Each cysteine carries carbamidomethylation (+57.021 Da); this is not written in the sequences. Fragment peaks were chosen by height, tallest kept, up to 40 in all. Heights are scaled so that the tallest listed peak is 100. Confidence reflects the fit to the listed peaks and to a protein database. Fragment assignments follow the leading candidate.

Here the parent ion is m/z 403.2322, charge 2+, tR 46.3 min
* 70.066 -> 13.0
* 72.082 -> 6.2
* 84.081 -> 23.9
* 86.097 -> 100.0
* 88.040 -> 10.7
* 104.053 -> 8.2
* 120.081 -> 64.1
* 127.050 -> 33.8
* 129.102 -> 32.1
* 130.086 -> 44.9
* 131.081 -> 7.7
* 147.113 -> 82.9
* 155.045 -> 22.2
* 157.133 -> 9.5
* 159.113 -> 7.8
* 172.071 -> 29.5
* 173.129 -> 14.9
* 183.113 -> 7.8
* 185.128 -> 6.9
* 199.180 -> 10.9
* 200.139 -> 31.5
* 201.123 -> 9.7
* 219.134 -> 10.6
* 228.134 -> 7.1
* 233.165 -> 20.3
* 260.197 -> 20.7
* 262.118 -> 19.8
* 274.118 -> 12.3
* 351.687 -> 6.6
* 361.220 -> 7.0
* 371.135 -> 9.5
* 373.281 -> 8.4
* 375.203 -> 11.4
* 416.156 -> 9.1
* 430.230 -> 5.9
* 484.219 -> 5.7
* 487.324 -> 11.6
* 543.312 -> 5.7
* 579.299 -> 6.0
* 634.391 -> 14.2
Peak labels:
* 147.11 = y1
* 260.20 = y2
* 373.28 = y3
* 487.32 = y4
* 634.39 = y5
* 172.07 = b2
* 129.10 = y1-H2O
* 130.09 = y1-NH3
* 155.05 = b2-NH3
* 416.16 = b4-NH3
* 200.14 = internal NL-CO
* 228.13 = internal NL
* 262.12 = internal NF
* 375.20 = internal FNL
* 84.08 = imm K-NH3
* 86.10 = imm L/I
* 120.08 = imm F
Likeliest peptide: GNFNLIK, almost certain, 99%
Modified residues: none
Calculated mass: 804.4494 Da
Mass error: +0.6 ppm
Bonds covered: 5 of 6
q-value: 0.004
Observed mass: 804.450 Da
Order taken from the database: G1-N2

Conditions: The sample was sourced from Porites lobata. Conditions of this sample: material: coral fragment; extract: host S9 post-mitochondrial protein fraction, tryptic digest. Digestion: trypsin. Precursors were fragmented using HCD; instrument: Q Exactive.